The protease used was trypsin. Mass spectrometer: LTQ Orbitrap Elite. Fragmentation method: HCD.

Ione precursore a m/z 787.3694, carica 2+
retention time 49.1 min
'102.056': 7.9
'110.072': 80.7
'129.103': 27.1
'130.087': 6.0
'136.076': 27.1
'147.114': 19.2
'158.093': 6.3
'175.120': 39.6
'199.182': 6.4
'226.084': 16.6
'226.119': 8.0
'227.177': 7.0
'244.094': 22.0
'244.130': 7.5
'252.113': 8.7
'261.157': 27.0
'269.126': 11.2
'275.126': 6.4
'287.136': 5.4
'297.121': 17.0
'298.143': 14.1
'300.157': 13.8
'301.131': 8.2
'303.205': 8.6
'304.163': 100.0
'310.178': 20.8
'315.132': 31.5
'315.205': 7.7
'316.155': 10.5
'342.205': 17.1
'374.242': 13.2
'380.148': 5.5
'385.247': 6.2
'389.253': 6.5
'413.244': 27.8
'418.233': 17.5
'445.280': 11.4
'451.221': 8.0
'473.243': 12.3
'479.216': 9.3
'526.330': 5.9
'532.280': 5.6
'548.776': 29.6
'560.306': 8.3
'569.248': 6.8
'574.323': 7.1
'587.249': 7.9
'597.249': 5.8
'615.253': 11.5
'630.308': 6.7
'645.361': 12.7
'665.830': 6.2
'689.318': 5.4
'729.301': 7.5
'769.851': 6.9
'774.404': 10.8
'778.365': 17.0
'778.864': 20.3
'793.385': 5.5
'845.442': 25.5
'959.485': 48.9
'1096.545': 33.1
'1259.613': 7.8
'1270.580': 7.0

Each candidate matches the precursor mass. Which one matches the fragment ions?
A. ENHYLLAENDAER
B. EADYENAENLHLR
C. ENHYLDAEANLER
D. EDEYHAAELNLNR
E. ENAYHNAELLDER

ENAYHNAELLDER, option E. Ion types: b and y; matched: 5 for A, 1 for B, 5 for C, 1 for D and 17 for E.

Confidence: 99%
Fragment assignments: 102.056 a1 | 110.072 immonium H | 136.076 immonium Y | 158.093 y1-NH3 | 175.120 y1 | 199.182 internal-LL-CO | 226.084 b2-H2O | 227.177 internal-LL | 244.094 b2 | 252.113 internal-HN | 287.136 a3 | 297.121 b3-H2O | 301.131 internal-YH | 304.163 y2 | 315.132 b3 | 342.205 internal-LLD | 532.280 y4 | 548.776 y9^2 | 597.249 b5-H2O | 615.253 b5 | 630.308 y10^2 | 645.361 y5 | 665.830 y11^2 | 729.301 b6 | 774.404 y6 | 778.365 parent-H2O^2 | 778.864 parent-NH3^2 | 845.442 y7 | 959.485 y8 | 1096.545 y9 | 1259.613 y10 | 1270.580 b11